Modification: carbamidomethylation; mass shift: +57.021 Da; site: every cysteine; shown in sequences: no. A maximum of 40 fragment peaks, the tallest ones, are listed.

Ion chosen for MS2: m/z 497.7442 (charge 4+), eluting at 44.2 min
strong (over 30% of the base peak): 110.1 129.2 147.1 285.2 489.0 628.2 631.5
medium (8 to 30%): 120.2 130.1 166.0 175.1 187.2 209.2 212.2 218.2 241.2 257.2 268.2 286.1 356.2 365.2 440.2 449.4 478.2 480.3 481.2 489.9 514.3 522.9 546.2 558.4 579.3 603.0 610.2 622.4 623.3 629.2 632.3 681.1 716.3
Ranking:
1) FHAGTNVGCGRDHTLFAK | 0.99
Mods: only the fixed ones
Elemental formula: C86H130N28O25S
Theoretical neutral mass: 1986.9483 Da
Cleavages seen: 11 of 17
Neutral mass: 1986.948 Da
Annotation: 110.1 = immonium H; 120.2 = immonium F; 129.2 = y1-H2O; 147.1 = y1; 218.2 = y2; 257.2 = a2; 285.2 = b2; 356.2 = b3; 365.2 = y3; 478.2 = y4; 522.9 = y9^2+; 579.3 = y5 or b11^2+; 603.0 = y10^2+; 631.5 = y11^2+; 681.1 = y12^2+; 716.3 = y6

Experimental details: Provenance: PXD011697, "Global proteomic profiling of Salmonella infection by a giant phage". Source organism: Salmonella phage SPN3US. Sample conditions: material: cells; medium: M9CA medium with glucose. Proteins were cut into peptides with trypsin. Run on Orbitrap Fusion Lumos. Fragment m/z values are accurate only to about 0.5.